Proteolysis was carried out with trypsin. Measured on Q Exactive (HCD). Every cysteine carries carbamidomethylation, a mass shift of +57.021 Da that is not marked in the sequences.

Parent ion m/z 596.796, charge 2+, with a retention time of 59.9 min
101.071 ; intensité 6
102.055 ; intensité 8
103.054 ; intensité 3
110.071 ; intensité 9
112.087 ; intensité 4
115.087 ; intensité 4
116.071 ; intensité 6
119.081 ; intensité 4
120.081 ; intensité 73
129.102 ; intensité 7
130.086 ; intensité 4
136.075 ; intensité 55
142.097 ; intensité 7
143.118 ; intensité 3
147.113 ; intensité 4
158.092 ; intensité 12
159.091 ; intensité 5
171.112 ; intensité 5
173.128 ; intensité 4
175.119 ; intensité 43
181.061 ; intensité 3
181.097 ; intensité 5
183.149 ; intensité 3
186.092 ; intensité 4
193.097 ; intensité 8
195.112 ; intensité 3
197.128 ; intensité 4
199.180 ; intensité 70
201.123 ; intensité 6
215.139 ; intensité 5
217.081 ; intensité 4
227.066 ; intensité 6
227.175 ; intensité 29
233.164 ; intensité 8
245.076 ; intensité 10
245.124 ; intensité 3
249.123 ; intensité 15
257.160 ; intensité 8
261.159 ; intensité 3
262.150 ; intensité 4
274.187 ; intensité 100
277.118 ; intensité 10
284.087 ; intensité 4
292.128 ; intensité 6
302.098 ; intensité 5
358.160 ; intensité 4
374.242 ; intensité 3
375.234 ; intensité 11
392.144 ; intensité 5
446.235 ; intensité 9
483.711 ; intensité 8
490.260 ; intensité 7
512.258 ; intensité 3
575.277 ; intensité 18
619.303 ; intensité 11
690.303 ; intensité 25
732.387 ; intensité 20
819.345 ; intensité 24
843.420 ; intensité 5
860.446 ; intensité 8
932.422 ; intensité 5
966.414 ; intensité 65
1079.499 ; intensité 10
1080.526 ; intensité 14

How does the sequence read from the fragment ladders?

Precursor m/z 596.796 at 2+ works out to 1191.577 Da neutral mass.

Reading the y ions from the C-terminus, with water plus a proton (19.018) as the start:
y1 175.119: +156.101 = R
y2 274.187: +99.068 = V
y4 446.235: +172.048 = a gap (could be D + G, in either order)
y5 575.277: +129.042 = E
y6 690.303: +115.026 = D
y7 819.345: +129.042 = E
y8 966.414: +147.069 = F
y9 1079.499: +113.085 = L/I
The whole peptide (MH+) lies 113.09 above the last y ion, matching L/I

Start at 1.007 (a proton) and follow the b series from the N-terminus:
b2 227.175: +226.168 = maybe L/I + L/I
b3 374.242: +147.067 = F

That gives LLFEDE[gap 172.048]VR; these steps do not settle the rest. L stands for leucine or isoleucine, which have the same mass.

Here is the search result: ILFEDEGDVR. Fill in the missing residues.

GD weighs 172.048, for the gap of 172.048.
The peptide's calculated mass is 1191.577 Da.

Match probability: 0.99
Assigned peaks:
ion	m/z
immonium E	102.055
immonium R-NH3	112.087
immonium F	120.081
y1-NH3+	158.092
y1+	175.119
a2+	199.180
int(ED-CO)	217.081
int(ED-H2O)	227.066
b2+	227.175
int(LF-CO)	233.164
int(ED)	245.076
int(FE-CO)	249.123
y2-NH3+	257.160
int(LF)	261.159
y2+	274.187
int(FE)	277.118
int(DEG-H2O)	284.087
int(DEG)	302.098
b3+	374.242
int(FED)	392.144
y4+	446.235
y8++	483.711
y5+	575.277
y6+	690.303
y7+	819.345
y8+	966.414
y9+	1079.499